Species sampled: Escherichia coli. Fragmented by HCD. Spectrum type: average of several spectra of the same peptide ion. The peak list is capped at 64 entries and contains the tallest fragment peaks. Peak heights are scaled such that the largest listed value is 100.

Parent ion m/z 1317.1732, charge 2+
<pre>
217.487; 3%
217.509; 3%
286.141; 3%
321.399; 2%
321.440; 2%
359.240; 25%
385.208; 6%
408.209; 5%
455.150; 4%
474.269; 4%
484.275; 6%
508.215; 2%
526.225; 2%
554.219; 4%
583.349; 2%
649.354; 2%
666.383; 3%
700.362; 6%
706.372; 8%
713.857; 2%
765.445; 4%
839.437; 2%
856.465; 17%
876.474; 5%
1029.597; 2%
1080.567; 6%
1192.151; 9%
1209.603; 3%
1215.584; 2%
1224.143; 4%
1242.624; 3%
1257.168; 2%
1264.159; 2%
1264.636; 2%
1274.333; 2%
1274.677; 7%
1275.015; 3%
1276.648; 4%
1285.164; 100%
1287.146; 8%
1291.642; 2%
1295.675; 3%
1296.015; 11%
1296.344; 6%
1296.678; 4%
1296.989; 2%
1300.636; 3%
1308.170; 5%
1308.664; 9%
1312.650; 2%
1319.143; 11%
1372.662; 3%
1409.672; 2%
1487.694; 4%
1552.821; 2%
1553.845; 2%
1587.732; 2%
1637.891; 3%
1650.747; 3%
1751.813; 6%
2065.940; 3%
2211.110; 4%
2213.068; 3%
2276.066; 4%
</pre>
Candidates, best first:
#1 ADVVVVSIFVNPM(ox)QFDRPEDLAR - 90%
Modified residues: oxidation on M13
Molecular formula: C117H185N31O36S
Theoretical neutral mass: 2632.3319 Da
Matched intensity: 55%
Bond coverage: 10 of 22
Protein: Pantothenate synthetase (panC, P31663)
Location: 48-70
Organism: Escherichia coli
Annotated peaks: 286.141: b3 | 359.240: y3 | 385.208: b4 | 474.269: y4 | 484.275: b5 | 583.349: b6 | 700.362: y6 | 765.445: b8-H2O | 839.437: y7-NH3 | 856.465: y7 | 1029.597: b10 | 1192.151: y21-CH4SO^2 | 1224.143: y21^2 | 1285.164: p-CH4SO^2 | 1308.170: p-H2O^2 | 1308.664: p-NH3^2 | 1587.732: y13-NH3 | 2211.110: b20-CH4SO